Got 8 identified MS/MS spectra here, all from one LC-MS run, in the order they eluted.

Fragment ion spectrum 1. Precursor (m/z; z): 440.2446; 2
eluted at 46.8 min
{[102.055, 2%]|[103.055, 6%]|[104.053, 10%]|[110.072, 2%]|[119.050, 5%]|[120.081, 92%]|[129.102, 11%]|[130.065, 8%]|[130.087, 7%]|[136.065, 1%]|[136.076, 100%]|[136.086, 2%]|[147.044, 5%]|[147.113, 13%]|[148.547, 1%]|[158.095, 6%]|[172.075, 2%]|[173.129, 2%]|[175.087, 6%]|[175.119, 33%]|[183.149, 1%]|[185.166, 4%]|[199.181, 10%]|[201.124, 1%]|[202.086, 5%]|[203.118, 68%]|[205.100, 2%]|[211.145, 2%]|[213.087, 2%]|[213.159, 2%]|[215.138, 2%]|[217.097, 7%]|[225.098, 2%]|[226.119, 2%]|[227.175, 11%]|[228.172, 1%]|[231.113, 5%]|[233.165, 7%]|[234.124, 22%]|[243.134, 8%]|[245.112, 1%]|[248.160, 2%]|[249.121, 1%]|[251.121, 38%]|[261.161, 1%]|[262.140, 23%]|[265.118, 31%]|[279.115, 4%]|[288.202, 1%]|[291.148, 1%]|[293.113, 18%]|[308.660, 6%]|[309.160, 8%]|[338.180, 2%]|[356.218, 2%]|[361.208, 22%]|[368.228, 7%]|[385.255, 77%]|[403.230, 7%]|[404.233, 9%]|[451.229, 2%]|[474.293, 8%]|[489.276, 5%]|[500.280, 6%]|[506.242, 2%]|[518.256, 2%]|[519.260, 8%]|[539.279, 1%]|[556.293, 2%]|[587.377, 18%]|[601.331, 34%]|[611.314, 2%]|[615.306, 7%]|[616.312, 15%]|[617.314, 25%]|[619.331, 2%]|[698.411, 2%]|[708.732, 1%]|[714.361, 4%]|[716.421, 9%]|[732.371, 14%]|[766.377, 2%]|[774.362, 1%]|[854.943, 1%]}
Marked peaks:
ion	m/z
y1 +K	147.11
y2 +D	262.14
y3 +V	361.21
y4 +I	474.29
y5 +L	587.38
y6 +E	716.42
b2 +YE	293.11
y1-18	129.10
y1-17	130.09
y2-17	245.11
y6-18	698.41
a2	265.12
ELI internal	356.22
imm. E	102.06
imm. Y	136.08
Likeliest peptide: YELIVDK
Estimated probability: 99%
Modifications: none; Monoisotopic mass: 878.4749 Da; Precursor mass error: -0.3 ppm; Species: Homo sapiens; Order taken from the database: none

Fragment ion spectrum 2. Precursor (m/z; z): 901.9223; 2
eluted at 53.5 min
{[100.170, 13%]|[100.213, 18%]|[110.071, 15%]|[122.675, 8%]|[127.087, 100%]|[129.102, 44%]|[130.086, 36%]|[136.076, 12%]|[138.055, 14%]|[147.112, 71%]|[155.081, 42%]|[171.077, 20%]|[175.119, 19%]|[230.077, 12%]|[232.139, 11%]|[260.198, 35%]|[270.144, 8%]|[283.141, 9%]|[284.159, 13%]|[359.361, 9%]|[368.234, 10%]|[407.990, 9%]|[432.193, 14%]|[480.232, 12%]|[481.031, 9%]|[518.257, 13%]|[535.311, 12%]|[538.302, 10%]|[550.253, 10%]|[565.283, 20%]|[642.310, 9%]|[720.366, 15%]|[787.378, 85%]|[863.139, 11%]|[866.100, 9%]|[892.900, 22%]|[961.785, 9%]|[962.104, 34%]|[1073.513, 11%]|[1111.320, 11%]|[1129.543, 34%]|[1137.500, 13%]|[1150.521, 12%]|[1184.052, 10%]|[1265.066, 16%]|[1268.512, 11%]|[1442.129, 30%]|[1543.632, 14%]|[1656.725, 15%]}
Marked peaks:
ion	m/z
y1 +K	147.11
y2 +L	260.20
y5 +SST	535.31
y9	1073.51
y14(2+)	787.38
b2 +ND	230.08
b10	1137.50
b11 +M	1268.51
b14 +SST	1543.63
b15 +L	1656.73
y1-18	129.10
y1-17	130.09
y8-17(2+)	480.23
precursor-18(2+)	892.90
imm. Y	136.08
Likeliest peptide: NDGSAERPYFMSSTLK
Estimated probability: 90%
Modifications: none; Monoisotopic mass: 1801.8305 Da; Precursor mass error: -0.3 ppm; Species: Homo sapiens; Order taken from the database: N1-D2, G3-R7, P8-F10, S12-T14

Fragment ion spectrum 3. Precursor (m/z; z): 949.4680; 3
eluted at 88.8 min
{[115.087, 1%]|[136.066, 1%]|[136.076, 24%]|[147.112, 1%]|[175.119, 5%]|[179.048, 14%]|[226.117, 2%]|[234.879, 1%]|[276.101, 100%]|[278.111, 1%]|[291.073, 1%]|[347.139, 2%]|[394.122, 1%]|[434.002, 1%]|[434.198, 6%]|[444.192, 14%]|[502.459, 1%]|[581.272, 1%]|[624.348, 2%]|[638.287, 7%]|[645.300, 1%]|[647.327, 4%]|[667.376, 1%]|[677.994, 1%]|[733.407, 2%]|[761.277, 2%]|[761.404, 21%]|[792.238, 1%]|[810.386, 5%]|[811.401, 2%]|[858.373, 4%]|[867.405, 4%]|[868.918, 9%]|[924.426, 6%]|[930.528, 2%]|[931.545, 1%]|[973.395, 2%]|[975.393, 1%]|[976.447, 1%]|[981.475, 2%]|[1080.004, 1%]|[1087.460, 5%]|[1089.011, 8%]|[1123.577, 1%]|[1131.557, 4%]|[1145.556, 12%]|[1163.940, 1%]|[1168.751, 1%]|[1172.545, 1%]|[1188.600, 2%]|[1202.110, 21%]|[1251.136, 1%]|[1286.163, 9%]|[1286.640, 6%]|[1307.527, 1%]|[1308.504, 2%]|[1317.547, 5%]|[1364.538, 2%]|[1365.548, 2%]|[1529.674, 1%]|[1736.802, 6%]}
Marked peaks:
ion	m/z
y1 +C(cam)	179.05
y2 +P	276.10
y3 +A	347.14
y4 +P	444.19
b6	624.35
b7 +H	761.40
b16(2+)	811.40
b17 +D	1736.80
b17(2+)	868.92
b19(2+) +PQ	981.48
b21(2+) +SQ	1089.01
b22(2+) +L	1145.56
b23(2+) +L	1202.11
b25(2+) +PA	1286.16
b21-18(2+)	1080.00
a7	733.41
PQ internal	226.12
PQSQLL internal	667.38
Likeliest peptide: GLARPEHPPPAPTGQDDPQSQLLPAPC(cam)
Estimated probability: 90%
Modifications: carbamidomethylation on C27; Monoisotopic mass: 2845.3817 Da; Precursor mass error: +0.2 ppm; Species: Homo sapiens; Order taken from the database: G1-E6, P8-D16, P18-Q19, S20-Q21

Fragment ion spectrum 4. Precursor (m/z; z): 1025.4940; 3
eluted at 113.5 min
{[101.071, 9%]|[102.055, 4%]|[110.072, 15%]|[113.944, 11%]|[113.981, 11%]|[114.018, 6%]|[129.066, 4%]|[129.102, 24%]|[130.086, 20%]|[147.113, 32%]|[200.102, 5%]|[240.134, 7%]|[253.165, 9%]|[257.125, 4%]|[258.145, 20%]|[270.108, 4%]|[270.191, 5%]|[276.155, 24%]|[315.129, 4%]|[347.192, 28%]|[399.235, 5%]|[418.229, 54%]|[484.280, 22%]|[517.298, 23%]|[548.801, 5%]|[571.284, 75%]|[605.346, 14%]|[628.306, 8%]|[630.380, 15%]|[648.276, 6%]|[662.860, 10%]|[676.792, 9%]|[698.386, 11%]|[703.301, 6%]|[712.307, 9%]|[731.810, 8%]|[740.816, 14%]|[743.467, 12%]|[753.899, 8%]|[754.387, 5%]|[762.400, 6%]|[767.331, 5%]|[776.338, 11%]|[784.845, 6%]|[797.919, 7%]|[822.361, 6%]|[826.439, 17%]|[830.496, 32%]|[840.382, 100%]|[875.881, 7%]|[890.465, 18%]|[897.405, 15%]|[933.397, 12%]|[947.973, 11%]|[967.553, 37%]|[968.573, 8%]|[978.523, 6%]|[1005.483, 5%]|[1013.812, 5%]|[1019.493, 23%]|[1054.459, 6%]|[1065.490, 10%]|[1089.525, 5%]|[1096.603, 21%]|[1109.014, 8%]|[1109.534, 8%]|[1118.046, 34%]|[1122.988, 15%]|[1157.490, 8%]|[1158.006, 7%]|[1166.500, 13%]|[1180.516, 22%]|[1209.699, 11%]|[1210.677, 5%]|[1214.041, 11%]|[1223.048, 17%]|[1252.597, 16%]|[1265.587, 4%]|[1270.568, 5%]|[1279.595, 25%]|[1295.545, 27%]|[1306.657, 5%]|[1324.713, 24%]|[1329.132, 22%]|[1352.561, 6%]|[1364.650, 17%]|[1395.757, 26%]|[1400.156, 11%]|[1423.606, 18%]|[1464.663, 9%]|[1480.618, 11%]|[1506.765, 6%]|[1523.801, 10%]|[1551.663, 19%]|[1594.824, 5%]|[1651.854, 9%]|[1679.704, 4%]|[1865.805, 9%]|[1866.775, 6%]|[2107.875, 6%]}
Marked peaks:
ion	m/z
y1 +K	147.11
y2 +E	276.16
y3 +A	347.19
y4 +A	418.23
y5 +V	517.30
y6 +L	630.38
y7 +L	743.47
y8 +S	830.50
y9 +H	967.55
y9(2+)	484.28
y10 +E	1096.60
y10(2+)	548.80
y11 +L	1209.70
y11(2+)	605.35
y12 +D	1324.71
y12(2+)	662.86
y13 +A	1395.76
y13(2+)	698.39
y14 +Q	1523.80
y14(2+)	762.40
y15 +A	1594.82
y15(2+)	797.92
y16 +G	1651.85
y16(2+)	826.44
y18(2+) +GA	890.47
y19(2+) +D	947.97
y20(2+) +D	1005.48
y22(2+) +PA	1089.53
y23(2+) +G	1118.05
y26(2+) +GPD	1252.60
b2 +LR	270.19
b3 +E	399.24
b5 +GD	571.28
b6 +G	628.31
b8 +PD	840.38
b9 +G	897.41
b11 +PA	1065.49
b12 +D	1180.52
b13 +D	1295.55
b13(2+)	648.28
b14 +G	1352.56
b14(2+)	676.79
b15 +A	1423.61
b15(2+)	712.31
b16 +G	1480.62
b16(2+)	740.82
b17 +A	1551.66
b17(2+)	776.34
b18 +Q	1679.70
b19(2+) +A	875.88
b20 +D	1865.81
b20(2+)	933.40
b22 +LE	2107.88
b22(2+)	1054.46
b23(2+) +H	1122.99
b24(2+) +S	1166.50
b25(2+) +L	1223.05
b26(2+) +L	1279.60
b27(2+) +V	1329.13
b28(2+) +A	1364.65
b29(2+) +A	1400.16
b30(2+) +E	1464.66
y1-18	129.10
y1-17	130.09
y2-18	258.15
y14-17	1506.77
y14-17(2+)	753.90
y23-17(2+)	1109.53
b2-17	253.17
b8-18	822.36
b15-18(2+)	703.30
b16-18(2+)	731.81
b17-18(2+)	767.33
b24-18(2+)	1157.49
b24-17(2+)	1158.01
b25-18(2+)	1214.04
b26-18(2+)	1270.57
precursor-18(3+)	1019.49
GA internal	129.07
AQ internal	200.10
GAQ internal	257.13
DGP internal	270.11
QAD internal	315.13
imm. Q	101.07
imm. E	102.06
imm. H	110.07
Likeliest peptide: LREGDGPDGPADDGAGAQADLEHSLLVAAEK
Estimated probability: 99%
Modifications: none; Monoisotopic mass: 3073.4588 Da; Precursor mass error: +0.4 ppm; Species: Homo sapiens; Order taken from the database: L1-R2, G4-D5, P7-D8, P10-A11

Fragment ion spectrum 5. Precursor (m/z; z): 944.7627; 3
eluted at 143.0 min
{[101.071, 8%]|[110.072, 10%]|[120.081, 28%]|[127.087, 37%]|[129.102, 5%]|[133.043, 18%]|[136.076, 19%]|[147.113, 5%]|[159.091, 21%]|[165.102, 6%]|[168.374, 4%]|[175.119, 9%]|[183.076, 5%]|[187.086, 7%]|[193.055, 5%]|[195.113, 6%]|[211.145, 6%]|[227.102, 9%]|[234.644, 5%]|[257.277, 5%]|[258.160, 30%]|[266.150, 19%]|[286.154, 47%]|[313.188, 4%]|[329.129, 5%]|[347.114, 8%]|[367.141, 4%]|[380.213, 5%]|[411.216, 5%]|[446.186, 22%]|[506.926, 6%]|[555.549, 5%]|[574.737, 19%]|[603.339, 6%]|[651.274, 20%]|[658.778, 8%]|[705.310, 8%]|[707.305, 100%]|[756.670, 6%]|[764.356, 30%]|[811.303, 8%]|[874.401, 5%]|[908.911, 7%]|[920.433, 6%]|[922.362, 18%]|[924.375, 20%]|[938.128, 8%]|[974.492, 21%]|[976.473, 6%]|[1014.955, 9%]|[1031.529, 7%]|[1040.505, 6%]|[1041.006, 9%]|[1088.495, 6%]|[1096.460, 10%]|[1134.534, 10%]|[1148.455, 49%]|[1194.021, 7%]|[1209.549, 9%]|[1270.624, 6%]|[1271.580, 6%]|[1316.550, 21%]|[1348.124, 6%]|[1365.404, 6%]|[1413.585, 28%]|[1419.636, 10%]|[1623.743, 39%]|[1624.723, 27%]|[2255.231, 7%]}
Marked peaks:
ion	m/z
y1 +R	175.12
y5	705.31
y7 +GC(cam)	922.36
y9 +PE	1148.46
y9(2+)	574.74
y11 +PA	1316.55
y11(2+)	658.78
y12 +P	1413.59
y12(2+)	707.31
y14 +PL	1623.74
b2 +VW	286.15
b3 +C(cam)	446.19
b9	1096.46
b10 +I	1209.55
a2	258.16
PP internal	195.11
IP internal	211.15
PE internal	227.10
PPA internal	266.15
PESEAH internal	651.27
imm. H	110.07
imm. C(cam)	133.04
imm. W	159.09
Likeliest peptide: VWC(cam)PESEAHIPLPPAPEGC(cam)PWSC(cam)R
Estimated probability: 90%
Modifications: carbamidomethylation on C3, carbamidomethylation on C19 and carbamidomethylation on C23; Monoisotopic mass: 2831.2618 Da; Precursor mass error: +1.6 ppm; Species: Homo sapiens; Order taken from the database: V1-W2, P4-H9, P11-L12, P14-A15, P16-E17, G18-C19, P20-C23

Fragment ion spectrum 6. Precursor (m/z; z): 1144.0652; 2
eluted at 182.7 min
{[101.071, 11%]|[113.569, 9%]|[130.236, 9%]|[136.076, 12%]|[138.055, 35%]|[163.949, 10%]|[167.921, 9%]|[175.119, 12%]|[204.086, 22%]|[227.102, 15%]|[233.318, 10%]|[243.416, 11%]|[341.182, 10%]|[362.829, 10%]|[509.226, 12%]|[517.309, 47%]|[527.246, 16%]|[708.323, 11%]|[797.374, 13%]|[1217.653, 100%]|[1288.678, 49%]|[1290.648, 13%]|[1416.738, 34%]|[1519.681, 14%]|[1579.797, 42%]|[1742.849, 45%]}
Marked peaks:
ion	m/z
y1 +R	175.12
y5	517.31
y11	1217.65
y12 +A	1288.68
y13 +Q	1416.74
y14 +Y	1579.80
y15 +Y	1742.85
b7	708.32
b6-18	527.25
imm. Q	101.07
imm. Y	136.08
Likeliest peptide: GTTEGVYYQAPDFLLDAATVR
Estimated probability: 90%
Modifications: none; Monoisotopic mass: 2286.1168 Da; Precursor mass error: -0.4 ppm; Species: Homo sapiens; Order taken from the database: G1-V6, P11-D16, A17-V20

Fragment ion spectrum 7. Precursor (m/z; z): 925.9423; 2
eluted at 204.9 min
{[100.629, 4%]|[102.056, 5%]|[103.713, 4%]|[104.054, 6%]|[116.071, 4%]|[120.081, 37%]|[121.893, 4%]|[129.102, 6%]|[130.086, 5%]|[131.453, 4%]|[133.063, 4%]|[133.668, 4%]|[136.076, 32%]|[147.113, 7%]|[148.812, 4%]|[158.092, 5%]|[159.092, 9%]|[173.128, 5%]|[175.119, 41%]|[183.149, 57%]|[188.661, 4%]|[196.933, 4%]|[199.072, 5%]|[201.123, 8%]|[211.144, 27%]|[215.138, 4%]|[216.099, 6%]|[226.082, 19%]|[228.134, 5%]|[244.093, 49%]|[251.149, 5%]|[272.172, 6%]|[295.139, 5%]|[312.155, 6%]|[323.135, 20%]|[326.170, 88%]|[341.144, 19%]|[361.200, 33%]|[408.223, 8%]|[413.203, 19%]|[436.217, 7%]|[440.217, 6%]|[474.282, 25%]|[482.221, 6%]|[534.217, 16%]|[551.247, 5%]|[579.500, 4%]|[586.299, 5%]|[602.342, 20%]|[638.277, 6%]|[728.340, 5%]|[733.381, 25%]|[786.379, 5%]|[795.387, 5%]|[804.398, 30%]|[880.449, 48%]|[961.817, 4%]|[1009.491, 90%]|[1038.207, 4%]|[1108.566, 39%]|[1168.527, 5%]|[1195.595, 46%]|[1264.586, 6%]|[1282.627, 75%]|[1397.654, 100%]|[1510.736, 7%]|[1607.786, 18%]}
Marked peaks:
ion	m/z
y1 +R	175.12
y2 +W	361.20
y3 +I	474.28
y4 +Q	602.34
y5 +M	733.38
y6 +F	880.45
y7 +E	1009.49
y8 +V	1108.57
y9 +S	1195.60
y10 +S	1282.63
y11 +D	1397.65
y12 +L	1510.74
y13 +P	1607.79
y13(2+)	804.40
b2 +EN	244.09
b3 +P	341.14
y1-17	158.09
y13-18(2+)	795.39
b2-18	226.08
b3-18	323.14
b4-18	436.22
b5-18	551.25
b6-18	638.28
a1	102.06
a2	216.10
PL-28 internal	183.15
PL internal	211.14
PLD internal	326.17
PLDS internal	413.20
NPLD internal	440.22
imm. M	104.05
imm. F	120.08
imm. W	159.09
Likeliest peptide: ENPLDSSVEFMQIWR
Estimated probability: 99%
Modifications: none; Monoisotopic mass: 1849.8669 Da; Precursor mass error: +1.7 ppm; Species: Homo sapiens; Order taken from the database: E1-N2

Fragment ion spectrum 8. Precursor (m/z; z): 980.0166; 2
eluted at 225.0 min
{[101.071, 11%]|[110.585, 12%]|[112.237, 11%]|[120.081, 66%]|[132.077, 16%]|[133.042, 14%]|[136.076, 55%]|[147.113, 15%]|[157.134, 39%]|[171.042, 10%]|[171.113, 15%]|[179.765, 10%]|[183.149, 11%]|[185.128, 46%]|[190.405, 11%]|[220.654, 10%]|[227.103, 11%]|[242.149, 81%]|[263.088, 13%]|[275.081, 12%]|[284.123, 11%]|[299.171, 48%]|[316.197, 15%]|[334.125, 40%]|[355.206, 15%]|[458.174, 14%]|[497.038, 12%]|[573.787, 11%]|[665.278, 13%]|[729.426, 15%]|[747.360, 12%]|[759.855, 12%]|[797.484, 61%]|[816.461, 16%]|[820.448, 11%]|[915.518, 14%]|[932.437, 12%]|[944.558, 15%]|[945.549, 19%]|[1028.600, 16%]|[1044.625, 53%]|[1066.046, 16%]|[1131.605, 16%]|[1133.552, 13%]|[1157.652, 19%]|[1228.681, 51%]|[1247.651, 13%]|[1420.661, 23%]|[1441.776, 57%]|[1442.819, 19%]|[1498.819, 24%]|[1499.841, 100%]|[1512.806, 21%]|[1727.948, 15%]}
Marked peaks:
ion	m/z
y7	729.43
y8 +S	816.46
y9 +V	915.52
y10 +L	1028.60
y11 +E	1157.65
y12 +A	1228.68
y14 +TL	1442.82
y17 +ADV	1727.95
y16-17(2+)	820.45
imm. C(cam)	133.04
Likeliest peptide: AC(cam)ADVTLAELVSGLEVVGR
Estimated probability: 90%
Modifications: carbamidomethylation on C2; Monoisotopic mass: 1958.0143 Da; Precursor mass error: +2.2 ppm; Species: Homo sapiens; Order taken from the database: A1-C2, A3-V5, T6-L7, G13-R19

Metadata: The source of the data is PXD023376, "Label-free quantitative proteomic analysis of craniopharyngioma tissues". Origin (species): Homo sapiens. Recorded for this sample: material: tumor tissue; clinical group: adamantinomatous craniopharyngioma. Proteolysis was carried out with trypsin. Mass spectrometer: Q Exactive Plus. Fragmentation method: HCD.